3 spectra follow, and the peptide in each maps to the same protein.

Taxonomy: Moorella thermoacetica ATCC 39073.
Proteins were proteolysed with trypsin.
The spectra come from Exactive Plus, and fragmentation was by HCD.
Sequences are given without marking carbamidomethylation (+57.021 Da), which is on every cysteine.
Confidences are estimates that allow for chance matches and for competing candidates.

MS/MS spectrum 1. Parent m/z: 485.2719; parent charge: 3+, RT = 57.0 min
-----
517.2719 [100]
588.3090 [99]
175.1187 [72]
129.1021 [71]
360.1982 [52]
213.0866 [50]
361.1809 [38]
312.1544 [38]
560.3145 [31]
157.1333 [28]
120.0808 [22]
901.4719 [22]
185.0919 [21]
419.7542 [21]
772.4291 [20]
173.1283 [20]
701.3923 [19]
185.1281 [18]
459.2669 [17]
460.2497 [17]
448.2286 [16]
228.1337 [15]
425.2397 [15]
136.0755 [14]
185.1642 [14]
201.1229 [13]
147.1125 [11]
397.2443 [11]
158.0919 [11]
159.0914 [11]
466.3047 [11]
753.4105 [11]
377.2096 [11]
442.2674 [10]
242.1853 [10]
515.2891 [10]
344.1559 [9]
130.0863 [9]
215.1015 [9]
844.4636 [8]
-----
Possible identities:
1. PDVLKEALAGVADR (confidence 0.99)
Peak annotations: 157.1333 is internal-AL-28 | 158.0919 is y1-17 | 175.1187 is y1 | 185.0919 is a2 | 185.1281 is internal-AL | 213.0866 is b2 | 215.1015 is internal-DV | 228.1337 is internal-AGV | 242.1853 is internal-LK | 312.1544 is b3 | 344.1559 is y3-17 | 361.1809 is y3 | 377.2096 is b7(2+) | 397.2443 is a4 | 425.2397 is b4 | 442.2674 is internal-LKEA | 460.2497 is y4 | 515.2891 is y10(2+) | 517.2719 is y5 | 588.3090 is y6 | 701.3923 is y7 | 753.4105 is b7 | 772.4291 is y8 | 901.4719 is y9

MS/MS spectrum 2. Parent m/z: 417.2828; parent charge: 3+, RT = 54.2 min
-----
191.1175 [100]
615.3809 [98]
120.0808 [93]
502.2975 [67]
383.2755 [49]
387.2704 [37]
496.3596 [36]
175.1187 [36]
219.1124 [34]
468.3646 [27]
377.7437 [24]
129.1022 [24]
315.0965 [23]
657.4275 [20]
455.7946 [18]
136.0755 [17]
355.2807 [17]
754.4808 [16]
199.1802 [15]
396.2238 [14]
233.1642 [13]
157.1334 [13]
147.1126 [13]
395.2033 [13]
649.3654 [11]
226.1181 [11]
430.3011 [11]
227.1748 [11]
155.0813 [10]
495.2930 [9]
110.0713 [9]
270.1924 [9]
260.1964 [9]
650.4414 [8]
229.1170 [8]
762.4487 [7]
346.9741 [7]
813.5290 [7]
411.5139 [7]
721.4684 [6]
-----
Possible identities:
1. RIIIPGAVAVLK (confidence 0.99)
Peak annotations: 129.1022 is y1-18 | 147.1126 is y1 | 226.1181 is internal-PGA | 260.1964 is y2 | 270.1924 is b2 | 355.2807 is a3 | 377.7437 is y8(2+) | 383.2755 is b3 | 396.2238 is internal-PGAVA | 430.3011 is y4 | 468.3646 is a4 | 495.2930 is internal-PGAVAV | 496.3596 is b4 | 657.4275 is y7 | 721.4684 is b7 | 754.4808 is y8

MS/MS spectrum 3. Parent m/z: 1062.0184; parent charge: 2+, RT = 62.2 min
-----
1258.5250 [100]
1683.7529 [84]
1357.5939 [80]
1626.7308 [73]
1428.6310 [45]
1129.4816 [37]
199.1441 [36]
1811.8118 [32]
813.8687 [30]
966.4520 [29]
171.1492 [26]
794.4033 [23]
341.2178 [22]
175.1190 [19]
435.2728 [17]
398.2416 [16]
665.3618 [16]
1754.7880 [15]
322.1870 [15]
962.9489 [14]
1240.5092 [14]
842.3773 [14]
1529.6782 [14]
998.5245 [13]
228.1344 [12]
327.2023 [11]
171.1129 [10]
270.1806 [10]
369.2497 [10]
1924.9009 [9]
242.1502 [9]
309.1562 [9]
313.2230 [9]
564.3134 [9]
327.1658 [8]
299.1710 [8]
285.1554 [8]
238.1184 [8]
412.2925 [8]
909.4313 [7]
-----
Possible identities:
1. VVLGAGPTAVEM(+31.99)GDETELFR (confidence 0.90)
Peak annotations: 171.1129 is internal-LG | 171.1492 is a2 | 175.1190 is y1 | 199.1441 is b2 | 242.1502 is internal-LGA | 270.1806 is internal-VLG | 299.1710 is internal-LGAG | 322.1870 is y2 | 327.1658 is internal-AGPT | 341.2178 is internal-VLGA | 369.2497 is b4 | 435.2728 is y3 | 564.3134 is y4 | 665.3618 is y5 | 794.4033 is y6 | 813.8687 is y14(2+) | 842.3773 is y15(2+) | 909.4313 is y7 | 962.9489 is y18(2+) | 966.4520 is y8 | 1129.4816 is y9 | 1240.5092 is y10-18 | 1258.5250 is y10 | 1357.5939 is y11 | 1428.6310 is y12 | 1529.6782 is y13 | 1626.7308 is y14 | 1683.7529 is y15 | 1754.7880 is y16 | 1811.8118 is y17 | 1924.9009 is y18

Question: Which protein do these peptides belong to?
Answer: Corrinoid/iron-sulfur protein large subunit (acsC, Q07340).

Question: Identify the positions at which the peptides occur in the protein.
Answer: VVLGAGPTAVEMGDETELFR (64-83), PDVLKEALAGVADR (165-178), RIIIPGAVAVLK (404-415).

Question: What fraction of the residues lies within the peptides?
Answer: 10% of the protein: 46 of 446 residues.